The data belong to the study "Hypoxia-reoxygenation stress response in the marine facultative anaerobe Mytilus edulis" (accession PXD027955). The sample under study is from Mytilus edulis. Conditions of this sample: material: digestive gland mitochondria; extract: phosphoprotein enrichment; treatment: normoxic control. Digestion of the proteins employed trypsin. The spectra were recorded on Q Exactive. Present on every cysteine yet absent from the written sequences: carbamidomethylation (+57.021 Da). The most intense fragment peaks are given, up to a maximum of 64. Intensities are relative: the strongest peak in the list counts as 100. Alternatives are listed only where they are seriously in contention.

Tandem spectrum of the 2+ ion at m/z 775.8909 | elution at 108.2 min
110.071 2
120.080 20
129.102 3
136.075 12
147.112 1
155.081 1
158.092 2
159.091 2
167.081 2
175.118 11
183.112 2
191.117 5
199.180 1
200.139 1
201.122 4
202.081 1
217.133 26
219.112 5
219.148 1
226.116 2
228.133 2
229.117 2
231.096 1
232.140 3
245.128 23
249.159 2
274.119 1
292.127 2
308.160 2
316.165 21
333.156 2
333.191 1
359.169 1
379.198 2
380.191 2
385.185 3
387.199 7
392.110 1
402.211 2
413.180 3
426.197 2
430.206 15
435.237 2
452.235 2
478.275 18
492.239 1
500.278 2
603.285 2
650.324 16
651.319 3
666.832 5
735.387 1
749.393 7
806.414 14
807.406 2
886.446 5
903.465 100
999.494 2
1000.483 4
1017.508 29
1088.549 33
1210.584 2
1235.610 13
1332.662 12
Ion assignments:
| m/z | ion |
|---|---|
| 175.12 | y1 |
| 232.14 | y2 |
| 478.28 | y4 |
| 650.32 | y6 |
| 749.39 | y7 |
| 806.41 | y8 |
| 903.47 | y9 |
| 452.24 | y9++ |
| 1017.51 | y10 |
| 1088.55 | y11 |
| 1235.61 | y12 |
| 1332.66 | y13 |
| 666.83 | y13++ |
| 219.11 | b2 |
| 316.17 | b3 |
| 158.09 | y1-NH3 |
| 886.45 | y9-NH3 |
| 999.49 | y10-H2O |
| 1000.48 | y10-NH3 |
| 191.12 | a2 |
| 155.08 | internal-PG |
| 217.13 | internal-PF-CO |
| 245.13 | internal-PF |
| 333.16 | internal-FAN |
| 387.20 | internal-APFA |
| 426.20 | internal-PGVGD |
| 430.21 | internal-PFAN |
| 120.08 | immonium F |
Rank 1: FAPFANPGVGDFVGR [99%]
Chemical formula: C73H103N19O19; Mass error: -0.3 ppm; Intensity explained: 84%; Bond coverage: 11 of 14; Neutral mass: 1549.767 Da